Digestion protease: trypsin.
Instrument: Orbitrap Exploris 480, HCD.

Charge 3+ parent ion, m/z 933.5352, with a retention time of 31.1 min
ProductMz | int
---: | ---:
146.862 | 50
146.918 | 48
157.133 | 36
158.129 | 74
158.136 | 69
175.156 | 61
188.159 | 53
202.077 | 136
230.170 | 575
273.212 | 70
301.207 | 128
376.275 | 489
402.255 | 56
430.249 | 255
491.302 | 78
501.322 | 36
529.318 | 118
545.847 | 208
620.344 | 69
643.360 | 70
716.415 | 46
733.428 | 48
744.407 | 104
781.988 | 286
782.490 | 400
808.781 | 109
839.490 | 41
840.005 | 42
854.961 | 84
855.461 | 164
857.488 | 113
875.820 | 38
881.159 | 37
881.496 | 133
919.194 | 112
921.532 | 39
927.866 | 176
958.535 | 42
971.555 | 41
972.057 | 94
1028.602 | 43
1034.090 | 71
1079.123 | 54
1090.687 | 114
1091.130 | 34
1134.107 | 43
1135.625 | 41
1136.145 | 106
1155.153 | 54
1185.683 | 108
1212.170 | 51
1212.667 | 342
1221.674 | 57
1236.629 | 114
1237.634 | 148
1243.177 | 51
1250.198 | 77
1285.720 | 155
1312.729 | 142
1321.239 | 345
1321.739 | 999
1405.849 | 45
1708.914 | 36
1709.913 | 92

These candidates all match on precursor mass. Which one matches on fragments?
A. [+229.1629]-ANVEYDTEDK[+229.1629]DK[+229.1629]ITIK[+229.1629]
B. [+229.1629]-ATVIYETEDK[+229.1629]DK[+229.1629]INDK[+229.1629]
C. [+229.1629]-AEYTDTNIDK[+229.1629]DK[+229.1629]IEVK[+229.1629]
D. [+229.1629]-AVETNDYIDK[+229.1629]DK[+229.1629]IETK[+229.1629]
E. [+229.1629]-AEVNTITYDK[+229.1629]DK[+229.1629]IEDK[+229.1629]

Answer E: [+229.1629]-AEVNTITYDK[+229.1629]DK[+229.1629]IEDK[+229.1629]. Matches (b and y ions) = 4 for A, 6 for B, 4 for C, 6 for D and 19 for E.

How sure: 99%
Ions assigned:
230.17	tag ion
376.28	y1
782.49	y7^2+ iso1
781.99	y7^2+
430.25	b2
545.85	y5^2+
927.87	prec-NH3^3+
855.46	b11^2+ iso1
1237.63	b9 iso1
301.21	b1
529.32	b3
1090.69	y5
1236.63	b9
857.49	b6
744.41	b5
972.06	y10^2+ iso1
854.96	b11^2+
491.30	y2
273.21	a1
643.36	b4
620.34	y3
402.26	a2
1212.17	b15^2+
733.43	y4
716.42	a5
958.54	b7
971.56	y10^2+
1708.91	b11
501.32	a3